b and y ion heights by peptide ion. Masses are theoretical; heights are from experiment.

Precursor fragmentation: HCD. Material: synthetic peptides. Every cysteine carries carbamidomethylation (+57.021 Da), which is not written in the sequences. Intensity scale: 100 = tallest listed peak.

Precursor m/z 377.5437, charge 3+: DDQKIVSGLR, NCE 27
175.119 24 y1+
216.632 4 y4++
231.061 7 b2+
288.203 6 y2+
345.224 22 y3+
359.120 11 b3+
386.756 2 y7++
432.257 100 y4+
450.785 2 y8++
487.215 10 b4+
508.298 2 y9++
531.325 25 y5+
600.299 29 b5+
644.409 9 y6+
699.367 3 b6+

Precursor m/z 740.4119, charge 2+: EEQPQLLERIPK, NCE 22
244.166 92 y2+
259.092 4 b2+
357.250 5 y3+
387.151 25 b3+
513.351 26 y4+
547.340 100 y9++
562.291 14 b9++
611.369 76 y10++
618.833 11 b10++
642.393 20 y5+
675.891 24 y11++
725.346 15 b6+
755.477 21 y6+
838.430 4 b7+
868.561 13 y7+
967.473 15 b8+
996.620 5 y8+
1093.673 93 y9+
1123.574 10 b9+
1236.658 71 b10+

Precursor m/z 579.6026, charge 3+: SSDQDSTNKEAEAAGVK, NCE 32
147.113 12 y1+
175.071 32 b2+
246.181 3 y2+
290.098 6 b3+
303.203 10 y3+
323.182 1 y7++
374.240 8 y4+
418.157 3 b4+
445.277 15 y5+
451.751 4 y9++
508.772 6 y10++
533.184 3 b5+
546.726 1 b10++
559.296 8 y11++
574.320 14 y6+
602.812 32 y12++
645.357 24 y7+
660.326 52 y13++
724.355 33 y14++
774.399 23 y8+
781.868 100 y15++
825.384 27 y16++
902.494 7 y9+
1016.537 4 y10+
1092.444 1 b10+
1117.585 2 y11+
1204.617 2 y12+
1319.644 3 y13+

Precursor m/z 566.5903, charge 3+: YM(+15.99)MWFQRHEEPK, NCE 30
147.113 11 y1+
187.108 1 y3++
244.166 59 y2+
311.106 20 b2+
373.208 3 y3+
442.146 7 b3+
462.238 1 y7++
502.251 3 y4+
530.231 1 b7++
535.773 17 y8++
598.760 1 b8++
628.812 33 y9++
639.310 2 y5+
663.281 5 b9++
694.332 100 y10++
727.803 18 b10++
767.850 42 y11++
776.329 1 b11++
923.469 1 y7+
1070.538 2 y8+

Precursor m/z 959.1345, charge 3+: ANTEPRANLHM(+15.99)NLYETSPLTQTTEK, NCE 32
147.113 18 y1+
377.203 28 y3+
478.251 25 y4+
552.781 40 b10++
626.299 50 b11++
683.320 95 b12++
707.357 40 y6+
739.862 80 b13++
740.369 71 b7+
821.394 51 b14++
854.411 40 b8+
885.915 26 b15++
886.425 50 y15++
917.494 100 y8+
967.496 60 b9+
1004.526 28 y9+
1104.554 38 b10+
1105.573 78 y10+
1234.616 30 y11+
1397.679 28 y12+

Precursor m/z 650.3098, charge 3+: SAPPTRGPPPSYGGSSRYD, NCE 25
134.045 2 y1+
159.076 26 b2+
256.129 8 b3+
297.108 1 y2+
314.140 1 y5++
353.182 1 b4+
371.162 1 y7++
382.706 11 b8++
431.233 24 b9++
452.693 13 y8++
479.759 7 b10++
523.275 4 b11++
540.241 4 y4+
544.736 1 y10++
593.262 10 y11++
604.807 6 b12++
610.331 3 b6+
627.273 5 y5+
633.317 4 b13++
641.789 10 y12++
667.352 4 b7+
684.295 20 y6+
741.316 46 y7+
748.350 2 y14++
748.860 2 b16++
764.405 4 b8+
798.874 6 y15++
847.400 100 y16++
895.926 90 y17++
904.380 13 y8+
991.412 10 y9+
1045.542 5 b11+
1088.464 13 y10+
1185.517 4 y11+

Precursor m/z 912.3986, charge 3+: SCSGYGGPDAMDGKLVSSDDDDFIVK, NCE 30
147.113 23 y1+
246.181 41 y2+
248.070 86 b2+
359.265 11 y3+
392.123 22 b4+
506.334 28 y4+
621.361 10 y5+
736.388 9 y6+
851.415 10 y7+
927.943 7 y17++
1033.983 23 y19++
1053.474 23 y9+
1062.494 10 y20++
1091.004 35 y21++
1140.505 100 y10+
1239.574 35 y11+
1244.563 19 y24++
1352.658 21 y12+

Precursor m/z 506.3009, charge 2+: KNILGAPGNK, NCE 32
147.113 12 y1+
243.145 15 b2+
261.156 9 y2+
318.177 5 y3+
328.690 1 y7++
347.716 1 b7++
356.229 20 b3+
376.227 1 b8++
385.232 1 y8++
415.230 100 y4+
469.313 12 b4+
486.267 10 y5+
526.335 3 b5+
543.289 56 y6+
597.372 18 b6+
656.373 49 y7+
694.425 1 b7+
751.446 4 b8+
769.457 26 y8+
865.489 4 b9+
883.500 35 y9+

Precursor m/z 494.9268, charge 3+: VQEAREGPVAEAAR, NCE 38
175.119 36 y1+
228.134 15 b2+
246.156 6 y2+
317.193 32 y3+
385.693 2 b7++
434.220 1 b8++
446.236 17 y4+
517.273 45 y5+
519.272 1 b10++
528.283 5 y10++
563.802 55 y11++
584.315 1 b5+
616.341 12 y6+
619.312 16 b12++
628.323 100 y12++
654.831 1 b13++
692.352 54 y13++
713.394 12 y7+
770.416 27 y8+
867.432 2 b8+
899.458 11 y9+
966.500 1 b9+